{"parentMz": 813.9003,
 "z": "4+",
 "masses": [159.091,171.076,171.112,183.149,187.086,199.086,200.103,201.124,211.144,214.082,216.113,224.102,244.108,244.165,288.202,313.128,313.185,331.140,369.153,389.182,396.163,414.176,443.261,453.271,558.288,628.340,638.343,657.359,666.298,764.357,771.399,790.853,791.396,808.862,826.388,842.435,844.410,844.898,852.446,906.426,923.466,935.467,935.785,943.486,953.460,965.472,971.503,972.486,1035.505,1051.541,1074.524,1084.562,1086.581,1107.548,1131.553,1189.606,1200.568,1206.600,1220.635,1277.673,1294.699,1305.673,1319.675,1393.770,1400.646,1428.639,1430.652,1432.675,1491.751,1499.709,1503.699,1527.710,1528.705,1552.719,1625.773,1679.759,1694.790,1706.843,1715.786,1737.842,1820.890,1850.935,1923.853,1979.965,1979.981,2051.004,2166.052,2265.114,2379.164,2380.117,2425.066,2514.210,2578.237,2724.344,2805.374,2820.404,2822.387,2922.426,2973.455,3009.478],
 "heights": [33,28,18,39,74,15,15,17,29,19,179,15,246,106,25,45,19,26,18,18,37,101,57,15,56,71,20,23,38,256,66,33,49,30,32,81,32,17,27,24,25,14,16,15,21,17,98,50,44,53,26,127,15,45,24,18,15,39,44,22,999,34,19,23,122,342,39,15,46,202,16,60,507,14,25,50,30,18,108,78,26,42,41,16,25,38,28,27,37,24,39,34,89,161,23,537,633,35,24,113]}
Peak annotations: immonium W 159.091, a2 216.113, b2 244.108, y2 244.165, b3-18 313.128, b3 331.140, b4-18 414.176, y4 443.261, int. PILE 453.271, y5 558.288, y6 657.359, y7 771.399, y8 842.435, y9-18 953.460, y19-18^2 1051.541, y10 1084.562, y12-17 1277.673, y12 1294.699, y13 1393.770, b26-17^2 1432.675, y22 2514.210, b23-18 2578.237, y24 2724.344, y26 2922.426
Likeliest peptide: GWSTPPIC[Carbamidomethyl]SFTK[Methyl]GEC[Carbamidomethyl]HVPILEANVDAQPK 30% / GWSTPPIC[Carbamidomethyl]SFTKGE[Methyl]C[Carbamidomethyl]HVPILEANVDAQPK 5% / other 65%
Neutral mass: 3251.572 Da

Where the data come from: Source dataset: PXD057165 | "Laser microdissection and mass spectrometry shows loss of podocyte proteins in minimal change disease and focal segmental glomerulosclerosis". The sample analysed here came from Homo sapiens. Observational proteomic study comparing podocyte proteins in laser-microdissected glomeruli from kidney biopsies of adults with minimal change disease and primary focal segmental glomerulosclerosis against membranous nephropathy (proteinuric control) and time-zero kidney transplant biopsies (nonproteinuric control). Each case was processed and analysed separately by label-free LC-MS/MS. Experimental condition: material: kidney glomeruli (laser-microdissected, FFPE biopsy); clinical group: membranous nephropathy. Enzyme used for proteolysis: trypsin. Measured on Q Exactive.